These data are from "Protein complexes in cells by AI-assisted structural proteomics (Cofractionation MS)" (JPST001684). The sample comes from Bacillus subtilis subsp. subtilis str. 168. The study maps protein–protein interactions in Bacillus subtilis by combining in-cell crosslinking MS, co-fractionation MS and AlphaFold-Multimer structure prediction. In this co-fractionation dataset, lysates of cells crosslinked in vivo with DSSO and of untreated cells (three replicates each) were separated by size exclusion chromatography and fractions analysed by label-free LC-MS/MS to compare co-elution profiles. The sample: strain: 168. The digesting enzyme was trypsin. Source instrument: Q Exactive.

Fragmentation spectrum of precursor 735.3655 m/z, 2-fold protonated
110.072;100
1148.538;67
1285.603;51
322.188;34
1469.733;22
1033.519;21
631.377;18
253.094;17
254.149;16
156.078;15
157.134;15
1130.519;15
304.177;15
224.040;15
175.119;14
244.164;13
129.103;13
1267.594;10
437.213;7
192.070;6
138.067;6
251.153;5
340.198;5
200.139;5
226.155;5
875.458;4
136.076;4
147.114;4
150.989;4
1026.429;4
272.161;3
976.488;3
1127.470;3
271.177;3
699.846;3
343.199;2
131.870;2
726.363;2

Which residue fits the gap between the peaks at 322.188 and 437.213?
The peaks are 115.025 apart, matching asparagine (N) with deamidation with residue mass 115.027.

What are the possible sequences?
AIHN(deam)GTEDTEIIR
Assignment confidence: 0.99

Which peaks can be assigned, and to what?
y1 +R 175.119 | y5 631.377 | y7 +ED 875.458 | y8 +T 976.488 | y9 +G 1033.519 | y10 +N(deam) 1148.538 | y11 +H 1285.603 | y12(2+) +I 699.846 | b3 +AIH 322.188 | b4 +N(deam) 437.213 | y2-17 271.177 | y10-18 1130.519 | y11-18 1267.594 | b3-18 304.177 | a2 157.134 | precursor-18(2+) 726.363 | int. HN(deam) 253.094 | imm. H 110.072